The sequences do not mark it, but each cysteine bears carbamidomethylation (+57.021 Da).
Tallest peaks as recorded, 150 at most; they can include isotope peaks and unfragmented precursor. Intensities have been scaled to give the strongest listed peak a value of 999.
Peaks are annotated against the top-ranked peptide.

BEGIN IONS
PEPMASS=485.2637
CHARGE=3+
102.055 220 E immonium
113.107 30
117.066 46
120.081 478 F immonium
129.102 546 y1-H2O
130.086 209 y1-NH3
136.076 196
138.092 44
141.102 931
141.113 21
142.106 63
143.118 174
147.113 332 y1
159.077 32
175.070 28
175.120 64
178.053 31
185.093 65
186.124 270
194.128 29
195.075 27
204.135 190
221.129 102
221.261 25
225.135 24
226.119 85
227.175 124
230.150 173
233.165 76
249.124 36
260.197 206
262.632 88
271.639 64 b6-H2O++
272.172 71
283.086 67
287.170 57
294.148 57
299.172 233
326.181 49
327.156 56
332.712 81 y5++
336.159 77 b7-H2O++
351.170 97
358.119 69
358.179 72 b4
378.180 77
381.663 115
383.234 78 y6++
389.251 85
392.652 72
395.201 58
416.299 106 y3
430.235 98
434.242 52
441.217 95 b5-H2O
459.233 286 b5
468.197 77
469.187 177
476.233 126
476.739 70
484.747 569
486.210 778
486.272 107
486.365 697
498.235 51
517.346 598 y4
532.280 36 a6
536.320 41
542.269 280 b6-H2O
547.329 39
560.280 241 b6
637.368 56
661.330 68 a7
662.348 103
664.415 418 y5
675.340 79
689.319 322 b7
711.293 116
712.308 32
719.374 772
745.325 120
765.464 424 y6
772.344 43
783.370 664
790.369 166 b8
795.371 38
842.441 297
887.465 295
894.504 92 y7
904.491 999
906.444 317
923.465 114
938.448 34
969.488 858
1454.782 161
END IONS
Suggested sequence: RGSGTTETFTIRK
Reliability: 0.99
Modifications: none; Calculated monoisotopic mass: 1452.7685 Da; Explained intensity: 30%; Protein match: Large ribosomal subunit protein bL19 (rplS, A5FHV5); Protein positions: 52-64; Measured neutral mass: 1452.769 Da; Order not fixed by the main ion series: R1-G4, I11-R12

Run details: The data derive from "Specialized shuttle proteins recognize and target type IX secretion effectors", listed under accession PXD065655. Origin (species): Flavobacterium johnsoniae. Digestion was done with trypsin. The mass spectrometer used for acquisition was Q Exactive Plus. The software merged each recognised isotope cluster into one peak at charge 1.